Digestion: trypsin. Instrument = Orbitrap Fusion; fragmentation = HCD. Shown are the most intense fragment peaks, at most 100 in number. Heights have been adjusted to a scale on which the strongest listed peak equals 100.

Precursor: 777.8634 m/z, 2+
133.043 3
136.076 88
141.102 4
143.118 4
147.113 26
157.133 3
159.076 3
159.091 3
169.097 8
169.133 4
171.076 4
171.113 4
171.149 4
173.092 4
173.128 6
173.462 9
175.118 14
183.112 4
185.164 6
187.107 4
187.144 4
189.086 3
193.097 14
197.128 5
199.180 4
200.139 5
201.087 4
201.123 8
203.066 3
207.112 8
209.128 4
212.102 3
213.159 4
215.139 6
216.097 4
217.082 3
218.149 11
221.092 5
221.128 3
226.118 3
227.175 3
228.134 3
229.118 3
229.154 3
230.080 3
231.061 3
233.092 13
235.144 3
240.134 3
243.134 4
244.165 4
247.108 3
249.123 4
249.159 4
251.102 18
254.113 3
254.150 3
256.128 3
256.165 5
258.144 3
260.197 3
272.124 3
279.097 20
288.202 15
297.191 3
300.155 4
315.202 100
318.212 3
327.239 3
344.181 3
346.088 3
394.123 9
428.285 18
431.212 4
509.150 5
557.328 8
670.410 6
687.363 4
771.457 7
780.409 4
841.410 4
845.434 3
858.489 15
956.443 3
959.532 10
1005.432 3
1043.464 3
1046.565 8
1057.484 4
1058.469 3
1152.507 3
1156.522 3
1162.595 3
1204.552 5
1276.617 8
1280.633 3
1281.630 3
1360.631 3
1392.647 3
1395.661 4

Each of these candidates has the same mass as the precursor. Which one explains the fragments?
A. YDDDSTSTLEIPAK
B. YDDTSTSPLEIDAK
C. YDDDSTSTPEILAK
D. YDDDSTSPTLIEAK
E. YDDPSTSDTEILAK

A (YDDDSTSTLEIPAK). b and y ions that find a matching peak: 14 for A, 5 for B, 11 for C, 10 for D and 5 for E.

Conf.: 99%
Fragment annotation:
| m/z | ion |
|---|---|
| 315.202 | y3+ |
| 136.076 | immonium Y |
| 147.113 | y1+ |
| 279.097 | b2+ |
| 428.285 | y4+ |
| 251.102 | a2+ |
| 858.489 | y8+ |
| 218.149 | y2+ |
| 959.532 | y9+ |
| 394.123 | b3+ |
| 1046.565 | y10+ |
| 557.328 | y5+ |
| 201.123 | y2-NH3+ |
| 169.097 | int(PA) |
| 1276.617 | y12+ |
| 771.457 | y7+ |
| 215.139 | int(TL) |
| 670.410 | y6+ |
| 200.139 | y2-H2O+ |
| 509.150 | b4+ |
| 197.128 | int(TL-H2O) |
| 431.212 | int(STLE) |
| 141.102 | int(PA-CO) |
| 243.134 | int(LE) |
| 171.076 | int(ST-H2O) |
| 187.144 | int(TL-CO) |
| 189.086 | int(ST) |
| 346.088 | int(DDD) |
| 297.191 | y3-H2O+ |
| 231.061 | int(DD) |
| 203.066 | int(DS) |
| 344.181 | int(TLE) |